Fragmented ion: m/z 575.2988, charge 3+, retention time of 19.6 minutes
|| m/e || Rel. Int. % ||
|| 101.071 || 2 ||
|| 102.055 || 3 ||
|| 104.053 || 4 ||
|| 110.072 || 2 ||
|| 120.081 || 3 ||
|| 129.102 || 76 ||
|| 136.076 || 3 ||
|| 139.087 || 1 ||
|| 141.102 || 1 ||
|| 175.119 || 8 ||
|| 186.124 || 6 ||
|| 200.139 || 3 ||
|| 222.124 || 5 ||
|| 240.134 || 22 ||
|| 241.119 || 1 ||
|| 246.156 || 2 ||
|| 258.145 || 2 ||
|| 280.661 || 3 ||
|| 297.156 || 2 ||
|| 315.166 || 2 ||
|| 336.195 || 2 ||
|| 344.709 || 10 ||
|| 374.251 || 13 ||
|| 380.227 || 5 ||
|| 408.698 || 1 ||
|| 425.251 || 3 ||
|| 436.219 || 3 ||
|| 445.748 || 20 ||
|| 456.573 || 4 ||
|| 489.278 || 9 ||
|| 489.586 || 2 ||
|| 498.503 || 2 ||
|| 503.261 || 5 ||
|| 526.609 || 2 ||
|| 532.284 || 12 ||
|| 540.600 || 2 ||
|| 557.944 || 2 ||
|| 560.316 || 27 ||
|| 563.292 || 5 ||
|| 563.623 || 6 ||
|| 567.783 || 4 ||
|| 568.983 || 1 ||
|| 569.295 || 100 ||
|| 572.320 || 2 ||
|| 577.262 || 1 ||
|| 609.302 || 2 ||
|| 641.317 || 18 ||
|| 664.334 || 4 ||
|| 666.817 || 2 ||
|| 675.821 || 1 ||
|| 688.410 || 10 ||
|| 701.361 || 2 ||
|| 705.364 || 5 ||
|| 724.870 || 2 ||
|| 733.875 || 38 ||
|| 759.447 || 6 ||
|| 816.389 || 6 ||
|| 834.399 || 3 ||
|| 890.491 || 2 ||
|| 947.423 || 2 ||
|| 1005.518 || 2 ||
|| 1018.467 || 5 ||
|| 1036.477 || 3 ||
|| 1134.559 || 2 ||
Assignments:
y1+: 175.119
y2+: 246.156
y3+: 374.251
y4+: 489.278
y5+: 560.316
y5++: 280.661
y6+: 688.410
y6++: 344.709
y7+: 759.447
y7++: 380.227
y8+: 890.491
y8++: 445.748
y9+: 1005.518
y9++: 503.261
y10+: 1134.559
y10++: 567.783
y11++: 641.317
y12++: 705.364
y13++: 733.875
y13+++: 489.586
y14+++: 532.284
b2+: 258.145
b3+: 315.166
b7+: 834.399
b9+: 1036.477
b12++: 675.821
y6-NH3++: 336.195
y13-H2O++: 724.870
b2-H2O+: 240.134
b2-NH3+: 241.119
b3-H2O+: 297.156
b4-H2O+: 425.251
b5-H2O+: 572.320
b6-H2O+: 701.361
b7-H2O+: 816.389
b7-H2O++: 408.698
b8-H2O+: 947.423
b9-H2O+: 1018.467
b11-H2O++: 609.302
b12-H2O++: 666.817
a1+: 102.055
precursor-H2O+++: 569.295
int. KG: 186.124
int. AK: 200.139
imm. M: 104.053
imm. F: 120.081
Assignment: EKGKFEDMAKADKAR
Est. probability: 0.99
Chemical formula: C73H122N22O24S; Theoretical neutral mass: 1722.8723 Da; Backbone bonds with an ion: 14 of 14; Stretches of unproven order: none

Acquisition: Sample from Homo sapiens. Sample details: strain: K562; material: cytoplasmic fraction; extract: total protein; method: nanoLC-MS/MS Q Exactive Plus, data-dependent; fraction: unfractionated. The protease here was trypsin. Fragmentation was done with HCD.